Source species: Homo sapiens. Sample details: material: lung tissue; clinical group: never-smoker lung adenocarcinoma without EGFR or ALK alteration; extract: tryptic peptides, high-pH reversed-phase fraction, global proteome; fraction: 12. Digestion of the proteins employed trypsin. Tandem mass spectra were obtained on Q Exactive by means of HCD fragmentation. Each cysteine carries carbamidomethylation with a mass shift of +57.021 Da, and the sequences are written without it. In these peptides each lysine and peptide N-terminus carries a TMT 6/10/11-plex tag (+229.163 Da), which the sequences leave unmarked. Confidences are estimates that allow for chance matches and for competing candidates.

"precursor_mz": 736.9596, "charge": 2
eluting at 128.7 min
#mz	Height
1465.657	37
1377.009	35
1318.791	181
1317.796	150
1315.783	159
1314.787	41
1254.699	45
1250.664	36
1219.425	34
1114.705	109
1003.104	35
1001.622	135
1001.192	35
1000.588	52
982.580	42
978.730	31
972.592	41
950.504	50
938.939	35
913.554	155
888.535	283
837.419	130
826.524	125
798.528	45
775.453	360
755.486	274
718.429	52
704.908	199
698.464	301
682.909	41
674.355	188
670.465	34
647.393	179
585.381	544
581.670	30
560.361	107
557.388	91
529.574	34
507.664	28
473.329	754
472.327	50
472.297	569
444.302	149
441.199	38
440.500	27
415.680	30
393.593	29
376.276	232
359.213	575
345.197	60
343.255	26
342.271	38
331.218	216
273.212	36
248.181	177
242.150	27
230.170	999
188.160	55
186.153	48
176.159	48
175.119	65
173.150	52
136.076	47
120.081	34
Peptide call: ELLLGASSPK (99%)
Precursor mass error: +2.1 ppm
Matched intensity: 73%
Bond coverage: 9 of 9
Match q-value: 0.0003
Source protein: WD repeat- and FYVE domain-containing protein 4 (WDFY4, Q6ZS81)
Measured neutral mass: 1471.905 Da
Order taken from the database: none
Explained peaks:
  230.170 cleaved tag
  242.150 int. LGA
  331.218 a1+
  359.213 b1+
  376.276 y1+
  444.302 a2+
  472.297 b2+
  473.329 y2+
  557.388 a3+
  560.361 y3+
  585.381 b3+
  647.393 y4+
  670.465 a4+
  698.464 b4+
  718.429 y5+
  755.486 b5+
  775.453 y6+
  798.528 a6+
  826.524 b6+
  888.535 y7+
  913.554 b7+
  972.592 a8+
  982.580 b8-H2O+
  1000.588 b8+
  1001.622 y8+
  1114.705 y9+